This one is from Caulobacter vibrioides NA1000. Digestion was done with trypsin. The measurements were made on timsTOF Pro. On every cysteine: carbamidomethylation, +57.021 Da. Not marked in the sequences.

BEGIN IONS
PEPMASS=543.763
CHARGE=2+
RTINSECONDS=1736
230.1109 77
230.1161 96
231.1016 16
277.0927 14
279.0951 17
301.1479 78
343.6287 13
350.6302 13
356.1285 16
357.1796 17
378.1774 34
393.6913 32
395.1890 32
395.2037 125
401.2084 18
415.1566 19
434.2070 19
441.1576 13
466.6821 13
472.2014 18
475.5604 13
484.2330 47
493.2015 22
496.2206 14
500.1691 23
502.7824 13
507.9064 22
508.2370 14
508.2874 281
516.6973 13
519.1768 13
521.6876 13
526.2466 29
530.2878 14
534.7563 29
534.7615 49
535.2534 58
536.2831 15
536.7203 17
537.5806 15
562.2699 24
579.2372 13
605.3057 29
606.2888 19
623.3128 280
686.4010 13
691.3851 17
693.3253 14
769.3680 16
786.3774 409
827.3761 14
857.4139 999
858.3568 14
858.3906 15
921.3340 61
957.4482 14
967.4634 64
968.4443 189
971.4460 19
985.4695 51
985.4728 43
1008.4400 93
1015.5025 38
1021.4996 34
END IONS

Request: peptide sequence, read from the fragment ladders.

At charge 2+, a precursor m/z of 543.763 gives a neutral mass of 1085.511 Da.

Starting from water plus a proton (19.018), the y series reads from the C-terminus:
y(n) 395.2037: +376.1859 = an unresolved gap
y(n) 508.2874: +113.0837 = L/I
y(n) 623.3128: +115.0254 = D
y(n) 786.3774: +163.0646 = Y
y(n) 857.4139: +71.0365 = A
y(n) 985.4728: +128.0589 = Q
MH+ minus the last y ion: 101.05 = T

b ions read from the N-terminal end; the starting point is a proton (1.007):
b2 230.1109: +229.1036 = a gap, perhaps Q + T
b3 301.1479: +71.0370 = A
b5 579.2372: +278.0893 = a gap, perhaps D + Y, or F + M, or M + M(+15.99)

Sequence with mass gaps: TQAYDL(376.1859 Da). I and L are not distinguished.

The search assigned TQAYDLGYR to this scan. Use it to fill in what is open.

376.1859 = GYR (calculated 376.186)
The peptide's calculated mass is 1085.514 Da.

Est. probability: 99%
Fragment assignments: 857.4139 [y_7]; 786.3774 [y_6]; 508.2874 [y_4]; 623.3128 [y_5]; 968.4443 [y_8-NH3]; 395.2037 [y_3]; 301.1479 [b_3]; 230.1109 [b_2]; 967.4634 [y_8-H2O]; 535.2534 [parent-NH3++]; 534.7615 [parent-H2O++]; 484.2330 [y_8-H2O++]; 985.4728 [y_8]; 378.1774 [y_3-NH3]; 393.6913 [y_6++]; 605.3057 [y_5-H2O]; 606.2888 [y_5-NH3]; 279.0951 [int(YD)]; 579.2372 [b_5]